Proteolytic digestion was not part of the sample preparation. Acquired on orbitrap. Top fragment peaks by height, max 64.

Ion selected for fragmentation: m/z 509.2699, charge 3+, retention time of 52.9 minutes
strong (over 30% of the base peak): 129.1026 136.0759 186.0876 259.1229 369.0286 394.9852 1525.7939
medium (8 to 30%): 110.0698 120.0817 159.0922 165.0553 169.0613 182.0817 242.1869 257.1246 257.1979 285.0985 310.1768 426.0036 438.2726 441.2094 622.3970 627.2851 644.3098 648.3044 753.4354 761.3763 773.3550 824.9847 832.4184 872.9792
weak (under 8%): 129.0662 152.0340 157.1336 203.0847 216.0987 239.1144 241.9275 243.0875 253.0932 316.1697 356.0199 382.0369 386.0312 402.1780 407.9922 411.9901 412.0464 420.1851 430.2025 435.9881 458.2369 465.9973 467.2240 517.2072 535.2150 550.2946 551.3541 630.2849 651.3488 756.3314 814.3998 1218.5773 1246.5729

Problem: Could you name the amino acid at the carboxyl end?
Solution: That is tyrosine (Y).

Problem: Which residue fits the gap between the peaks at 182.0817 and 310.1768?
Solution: The spacing of 128.0951 matches lysine (K), whose residue mass is 128.0950.

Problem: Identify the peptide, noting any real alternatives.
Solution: KSQNWEMAIKKY 99%

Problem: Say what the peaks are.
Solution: 136.0759 is imm Y, 159.0922 is imm W, 182.0817 is y1, 310.1768 is y2, 316.1697 is internal MAI, 438.2726 is y3, 441.2094 is b4-NH3, 458.2369 is b4, 551.3541 is y4, 622.3970 is y5, 627.2851 is b5-NH3, 753.4354 is y6, 756.3314 is b6-NH3, 773.3550 is b6, 1525.7939 is precursor

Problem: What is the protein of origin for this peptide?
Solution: Peptidyl-prolyl cis-trans isomerase D (PPID, Q08752), residues 235 to 246.